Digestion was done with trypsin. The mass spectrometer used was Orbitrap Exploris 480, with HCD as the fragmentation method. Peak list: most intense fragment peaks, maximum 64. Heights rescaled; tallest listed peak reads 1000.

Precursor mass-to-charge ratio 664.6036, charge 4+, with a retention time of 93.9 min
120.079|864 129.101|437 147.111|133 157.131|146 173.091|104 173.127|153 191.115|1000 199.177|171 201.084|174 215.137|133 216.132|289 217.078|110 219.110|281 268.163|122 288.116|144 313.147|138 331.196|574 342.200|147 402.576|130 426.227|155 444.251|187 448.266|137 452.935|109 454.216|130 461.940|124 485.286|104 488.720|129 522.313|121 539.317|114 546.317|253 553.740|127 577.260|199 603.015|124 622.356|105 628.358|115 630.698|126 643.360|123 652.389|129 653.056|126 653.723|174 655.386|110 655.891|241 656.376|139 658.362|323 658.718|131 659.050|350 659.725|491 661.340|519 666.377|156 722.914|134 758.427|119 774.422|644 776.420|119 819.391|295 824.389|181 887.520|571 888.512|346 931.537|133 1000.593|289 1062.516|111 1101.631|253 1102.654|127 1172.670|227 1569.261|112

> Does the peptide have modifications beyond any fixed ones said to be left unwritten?
No, nothing to report.

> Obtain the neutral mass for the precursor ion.
2654.385 Da, found by subtracting 1.00728 from the m/z and multiplying the difference by 4.

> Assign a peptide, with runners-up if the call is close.
AFSKFENTSEALSAATLLIDSKPSK
Confidence in the match: 0.99

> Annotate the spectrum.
[(120.079, "imm(F)"), (129.101, "y1-H2O"), (147.111, "y1"), (173.091, "int AT"), (191.115, "a2"), (201.084, "int EA"), (215.137, "int TL"), (216.132, "y2-H2O"), (217.078, "int SE"), (219.110, "b2"), (288.116, "int SEA"), (331.196, "y3"), (342.200, "int LID"), (444.251, "y13+++"), (454.216, "b8-H2O++"), (546.317, "y5"), (622.356, "y12++"), (661.340, "y6"), (774.422, "y7"), (819.391, "b16-H2O++"), (824.389, "b7"), (887.520, "y8"), (1000.593, "y9"), (1101.631, "y10"), (1172.670, "y11")]